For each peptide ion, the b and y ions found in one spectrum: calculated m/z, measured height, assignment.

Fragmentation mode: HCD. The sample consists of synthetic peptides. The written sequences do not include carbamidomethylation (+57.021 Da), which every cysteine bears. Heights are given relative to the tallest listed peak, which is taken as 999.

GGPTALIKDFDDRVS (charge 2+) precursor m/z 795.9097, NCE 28
313.151 120 b4
361.219 310 y3
384.188 410 b5
476.246 849 y4
491.235 30 y8 2+
497.272 689 b6
547.777 40 y9 2+
591.273 80 y5
604.320 100 y10 2+
610.356 370 b7
639.838 190 y11 2+
690.362 90 y12 2+
693.854 380 b13 2+
738.342 360 y6
738.888 400 y13 2+
743.388 380 b14 2+
767.399 150 y14 2+
853.369 559 y7
981.464 999 y8
1000.546 50 b10
1094.548 779 y9
1115.573 360 b11
1207.632 529 y10
1230.600 120 b12
1278.669 140 y11
1379.717 70 y12

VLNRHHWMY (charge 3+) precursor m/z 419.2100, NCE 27
182.081 969 y1
213.160 60 b2
310.685 30 b5 2+
313.122 110 y2
379.214 709 b6 2+
472.254 999 b7 2+
483.304 50 b4
499.201 30 y3
522.235 260 y7 2+
537.774 569 b8 2+
578.777 779 y8 2+
620.363 350 b5
636.260 50 y4
757.422 470 b6
773.319 20 y5

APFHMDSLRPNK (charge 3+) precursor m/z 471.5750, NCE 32
147.113 70 y1
169.097 150 b2
314.200 10 y5 2+
316.166 20 b3
357.716 140 y6 2+
358.208 100 y3
415.230 30 y7 2+
453.224 30 b4
480.750 170 y8 2+
514.310 50 y4
528.258 20 b9 2+
549.280 999 y9 2+
584.265 10 b5
622.814 549 y10 2+
627.394 30 y5
633.806 50 b11 2+
671.340 190 y11 2+
699.292 20 b6
714.426 150 y6
829.453 240 y7
960.493 380 y8
1097.552 40 y9

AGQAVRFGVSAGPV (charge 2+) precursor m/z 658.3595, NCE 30
118.086 20 y1
129.066 20 b2
215.139 999 y2
257.124 70 b3
272.160 400 y3
328.162 70 b4
343.198 50 y4
427.230 20 b5
430.230 60 y5
487.264 20 b10 2+
551.294 40 b12 2+
583.331 90 b6
730.399 30 b7
787.421 40 b8
886.489 200 b9
889.489 120 y9
973.521 140 b10
988.557 70 y10
1044.558 320 b11
1059.595 90 y11
1101.580 669 b12

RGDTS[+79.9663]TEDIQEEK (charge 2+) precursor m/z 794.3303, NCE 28
147.113 430 y1
214.130 180 b2
276.155 949 y2
329.157 649 b3
405.198 490 y3
533.257 460 y4
646.341 999 y5
761.368 250 y6
827.293 190 b7
942.320 849 b8
991.458 280 y8
1055.404 480 b9
1183.463 539 b10
1312.505 529 b11
1441.548 320 b12

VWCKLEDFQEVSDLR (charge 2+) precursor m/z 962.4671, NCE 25
175.119 140 y1
286.155 270 b2
288.203 819 y2
403.230 90 y3
446.186 440 b3
490.262 340 y4
574.281 150 b4
589.330 170 y5
687.365 380 b5
718.373 190 y6
739.878 220 y12 2+
816.407 270 b6
819.893 999 y13 2+
846.432 180 y7
912.933 260 y14 2+
931.434 410 b7
993.500 569 y8
1078.503 70 b8
1108.527 490 y9
1206.561 60 b9
1237.570 729 y10
1335.604 70 b10
1350.654 729 y11
1434.672 100 b11
1478.749 220 y12
1521.704 20 b12
1636.731 260 b13
1638.779 210 y13
1749.815 20 b14

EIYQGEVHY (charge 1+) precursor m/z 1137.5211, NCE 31
243.134 120 b2
319.140 999 y2
406.197 50 b3
418.208 240 y3
534.256 60 b4
547.251 50 y4
591.277 70 b5
604.273 200 y5
720.320 170 b6
732.331 50 y6
819.388 70 b7
895.394 120 y7
956.447 160 b8
1008.479 20 y8

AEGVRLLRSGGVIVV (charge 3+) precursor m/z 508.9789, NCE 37
118.086 350 y1
201.087 40 b2
217.155 170 y2
258.108 20 b3
448.277 30 b8 2+
513.278 10 b5
548.815 260 b11 2+
598.349 999 b12 2+
654.891 769 b13 2+
662.925 60 y13 2+
704.425 160 b14 2+
727.446 10 y14 2+
1195.691 20 b12

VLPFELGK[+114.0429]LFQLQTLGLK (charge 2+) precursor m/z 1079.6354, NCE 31
147.113 30 y1
213.160 50 b2
260.197 30 y2
310.213 30 b3
317.218 150 y3
430.302 50 y4
457.281 20 b4
531.350 110 y5
586.324 100 b5
659.409 90 y6
699.408 50 b6
730.435 20 y12 2+
756.429 20 b7
772.493 110 y7
786.977 40 y13 2+
851.499 40 y14 2+
900.551 150 y8
925.033 20 y15 2+
973.559 999 y16 2+
998.567 50 b8
1030.101 60 y17 2+
1047.620 280 y9
1111.651 40 b9
1160.704 210 y10
1258.719 20 b10
1386.778 10 b11
1402.842 60 y11
1459.863 230 y12
1572.947 70 y13
1701.990 30 y14
1849.058 10 y15
1946.111 20 y16

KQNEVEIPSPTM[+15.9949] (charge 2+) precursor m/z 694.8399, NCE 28
166.053 310 y1
257.161 20 b2
267.101 130 y2
364.154 999 y3
451.186 90 y4
500.246 50 b4
548.238 909 y5
599.315 120 b5
612.317 20 b11 2+
661.323 130 y6
728.357 200 b6
790.365 20 y7
841.441 709 b7
938.494 40 b8
1025.526 370 b9
1223.627 70 b11

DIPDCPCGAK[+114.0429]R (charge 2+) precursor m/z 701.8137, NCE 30
175.119 40 y1
229.118 30 b2
401.703 50 y6 2+
417.257 20 y2
481.718 160 y7 2+
488.294 10 y3
539.232 20 y8 2+
545.315 40 y4
587.758 999 y9 2+
705.346 30 y5
802.399 380 y6
962.430 110 y7
1077.456 90 y8
1174.509 160 y9

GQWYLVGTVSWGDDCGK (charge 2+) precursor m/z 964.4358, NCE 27
186.087 100 b2
204.134 30 y2
364.165 40 y3
372.167 310 b3
479.192 80 y4
535.230 140 b4
648.314 300 b5
651.240 220 y6
747.382 300 b6
804.404 70 b7
837.320 160 y7
871.896 70 y15 2+
905.452 30 b8
924.352 500 y8
1004.520 40 b9
1023.420 210 y9
1124.468 180 y10
1181.489 999 y11
1280.558 440 y12
1393.642 220 y13
1556.705 30 y14

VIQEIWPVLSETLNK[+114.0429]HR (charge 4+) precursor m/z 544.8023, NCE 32
175.119 160 y1
213.160 170 b2
312.178 90 y2
334.683 40 y4 2+
341.218 120 b3
441.749 140 y6 2+
469.928 300 y11 3+
470.261 679 b4
506.270 130 y7 2+
549.786 440 y8 2+
554.316 130 y3
583.345 220 b5
606.328 999 y9 2+
655.862 390 y10 2+
668.359 250 y4
704.389 959 y11 2+
769.424 190 b6
781.443 120 y5
797.428 70 y12 2+
866.477 60 b7
882.490 200 y6
1011.533 110 y7
1098.565 230 y8
1211.649 130 y9

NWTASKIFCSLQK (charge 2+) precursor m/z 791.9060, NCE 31
147.113 624 y1
275.171 312 y2
301.130 999 b2
402.177 312 b3
475.287 125 y4
555.802 125 y9 2+
635.318 375 y5
641.845 500 y11 2+
734.884 312 y12 2+
782.387 562 y6
801.425 187 b7
895.471 562 y7
1023.566 312 y8
1110.598 624 y9
1181.635 500 y10
1282.682 687 y11